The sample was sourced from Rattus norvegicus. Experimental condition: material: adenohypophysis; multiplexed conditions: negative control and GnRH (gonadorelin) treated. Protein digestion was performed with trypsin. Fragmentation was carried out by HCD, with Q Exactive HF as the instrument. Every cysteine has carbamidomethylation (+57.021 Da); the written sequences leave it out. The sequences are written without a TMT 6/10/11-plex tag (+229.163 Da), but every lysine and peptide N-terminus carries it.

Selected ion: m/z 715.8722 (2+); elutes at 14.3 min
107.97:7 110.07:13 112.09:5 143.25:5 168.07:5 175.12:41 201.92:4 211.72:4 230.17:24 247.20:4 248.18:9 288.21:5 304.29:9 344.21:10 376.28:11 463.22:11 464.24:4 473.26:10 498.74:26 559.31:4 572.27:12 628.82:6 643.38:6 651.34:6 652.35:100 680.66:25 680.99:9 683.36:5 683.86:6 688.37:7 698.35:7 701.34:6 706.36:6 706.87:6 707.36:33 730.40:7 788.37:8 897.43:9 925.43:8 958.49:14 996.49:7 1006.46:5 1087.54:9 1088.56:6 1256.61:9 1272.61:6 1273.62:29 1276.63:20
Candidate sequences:
  NENNSHAFIR: high
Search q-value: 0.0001; Order not shown by the fragments: none
Marked peaks:
ion	m/z
immonium H	110.07
immonium R-NH3	112.09
y1	175.12
intact tag	230.17
y2	288.21
b1	344.21
b6++	463.22
b2	473.26
b7++	498.74
a3	559.31
b8++	572.27
b9++	628.82
y5	643.38
b4	701.34
precursor-H2O++	706.87
precursor-NH3++	707.36
y6	730.40
b5	788.37
b6	925.43
y8	958.49
b7	996.49
y9	1087.54
b9	1256.61